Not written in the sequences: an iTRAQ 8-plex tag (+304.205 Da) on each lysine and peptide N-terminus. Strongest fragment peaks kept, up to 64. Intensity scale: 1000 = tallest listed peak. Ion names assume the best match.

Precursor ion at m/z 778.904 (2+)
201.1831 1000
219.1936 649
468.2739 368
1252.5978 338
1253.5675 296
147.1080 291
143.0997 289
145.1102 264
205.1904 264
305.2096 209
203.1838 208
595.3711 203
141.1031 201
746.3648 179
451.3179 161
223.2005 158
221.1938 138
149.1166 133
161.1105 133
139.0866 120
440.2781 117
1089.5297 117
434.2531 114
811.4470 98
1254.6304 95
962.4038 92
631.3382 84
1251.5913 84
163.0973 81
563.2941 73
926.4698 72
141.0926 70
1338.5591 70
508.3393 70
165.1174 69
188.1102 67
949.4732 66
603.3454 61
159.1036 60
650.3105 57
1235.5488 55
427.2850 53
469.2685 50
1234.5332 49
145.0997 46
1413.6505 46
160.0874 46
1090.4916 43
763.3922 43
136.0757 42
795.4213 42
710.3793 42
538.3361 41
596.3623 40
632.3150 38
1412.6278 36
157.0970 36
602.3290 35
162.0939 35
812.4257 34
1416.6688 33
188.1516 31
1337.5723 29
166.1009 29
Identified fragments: [(136.0757, "immonium Y"), (305.2096, "intact tag"), (440.2781, "a1"), (451.3179, "y1"), (468.2739, "b1"), (508.3393, "y2"), (595.3711, "y3"), (603.3454, "a2"), (631.3382, "b2"), (746.3648, "b3"), (811.4470, "y5"), (926.4698, "y6"), (1089.5297, "y7")]
Best hit: YYDTDSGK
Confidence: firm, 99%
Chemical formula: C55[13C]14H105N15[15N]2O23
Theoretical neutral mass: 1555.7980 Da
Share of listed intensity explained: 22%
Bond coverage: 6 of 7
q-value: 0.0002
Observed mass: 1555.793 Da
Residues the ladder does not order: T4-D5

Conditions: The sample was taken from Acanthochromis polyacanthus. The sample: material: whole brain; time: juvenile, 5 weeks old; extract: protein, tryptic peptides, SCX fractionated; mixed channels: control and elevated CO2 (short-term, long-term, inter-generational) for sensitive and tolerant parental phenotypes. Digestion of the proteins employed trypsin. Data were collected on Q Exactive HF.